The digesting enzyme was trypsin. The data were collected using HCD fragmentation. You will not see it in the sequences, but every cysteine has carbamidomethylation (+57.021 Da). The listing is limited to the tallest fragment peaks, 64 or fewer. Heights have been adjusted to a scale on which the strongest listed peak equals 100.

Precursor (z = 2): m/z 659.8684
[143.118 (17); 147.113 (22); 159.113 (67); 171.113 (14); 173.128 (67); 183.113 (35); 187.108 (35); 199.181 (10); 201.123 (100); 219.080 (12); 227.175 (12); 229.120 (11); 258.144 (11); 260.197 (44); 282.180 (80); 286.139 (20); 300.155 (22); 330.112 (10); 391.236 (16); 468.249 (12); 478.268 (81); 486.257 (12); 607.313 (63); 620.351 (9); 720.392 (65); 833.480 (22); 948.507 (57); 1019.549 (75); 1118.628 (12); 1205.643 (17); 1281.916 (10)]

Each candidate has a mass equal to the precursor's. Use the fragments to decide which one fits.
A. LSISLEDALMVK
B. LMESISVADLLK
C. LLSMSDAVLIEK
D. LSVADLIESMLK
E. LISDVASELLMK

D, sequence LSVADLIESMLK. The b and y ions that match come to 4 for A, 3 for B, 3 for C, 13 for D and 5 for E.

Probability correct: 99%
Interpreted peaks:
201.12 → b2
478.27 → y4
282.18 → b3-H2O
1019.55 → y9
159.11 → int(SV-CO)
173.13 → a2
720.39 → y6
607.31 → y5
948.51 → y8
260.20 → y2
187.11 → int(SV)
183.11 → b2-H2O
300.16 → int(ADL)
147.11 → y1
833.48 → y7
286.14 → int(VAD)
143.12 → int(VA-CO)
1205.64 → y11
391.24 → y3
171.11 → int(VA)
468.25 → b5-H2O
219.08 → int(SM)
1118.63 → y10
486.26 → b5
227.18 → int(LI)
258.14 → int(SVA)
229.12 → int(DL)
199.18 → int(LI-CO)